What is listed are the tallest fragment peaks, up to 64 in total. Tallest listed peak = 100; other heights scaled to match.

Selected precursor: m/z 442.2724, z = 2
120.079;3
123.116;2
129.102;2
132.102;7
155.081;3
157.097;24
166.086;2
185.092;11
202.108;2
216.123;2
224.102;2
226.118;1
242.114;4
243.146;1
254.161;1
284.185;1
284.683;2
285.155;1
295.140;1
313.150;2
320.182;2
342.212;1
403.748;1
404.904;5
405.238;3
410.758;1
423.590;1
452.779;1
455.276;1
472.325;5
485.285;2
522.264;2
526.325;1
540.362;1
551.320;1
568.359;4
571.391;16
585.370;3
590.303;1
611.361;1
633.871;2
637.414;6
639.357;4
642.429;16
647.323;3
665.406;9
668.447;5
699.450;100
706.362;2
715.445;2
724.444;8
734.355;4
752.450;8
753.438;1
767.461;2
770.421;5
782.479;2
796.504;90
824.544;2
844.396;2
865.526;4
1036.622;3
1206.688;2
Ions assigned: y7 = 699.450 | y8 = 796.504 | a2 = 157.097 | y6 = 642.429 | y5 = 571.391 | b2 = 185.092 | y1 = 132.102 | y4 = 472.325 | b3 = 242.114 | b7 = 639.357 | int(PG) = 155.081 | b3-H2O = 224.102 | b7^2 = 320.182 | b4 = 313.150 | a4 = 285.155 | int(PGA) = 226.118 | b4-H2O = 295.140 | a7 = 611.361
Proposed sequence: SPGAVRALL
Assignment confidence: 0.99
Chemical formula: C39H70N12O11
Calculated mass: 882.5287 Da
Share of listed intensity explained: 71%
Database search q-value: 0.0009
Species: Homo sapiens
Observed mass: 882.530 Da
Order taken from the database: R6-A7

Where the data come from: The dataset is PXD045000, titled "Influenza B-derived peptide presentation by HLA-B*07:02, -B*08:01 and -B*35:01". Material from Homo sapiens was analysed. Sample conditions: strain: C1R.B*07:02; material: B-lymphoblastoid cells; genotype: transfected with HLA-B*07:02; treatment: uninfected; extract: HLA class I peptides immunopurified with W6/32 antibody; fraction: pool 8. Keep in mind that nobody digested this sample with a protease before measuring it. What were the spectra measured on? Q Exactive.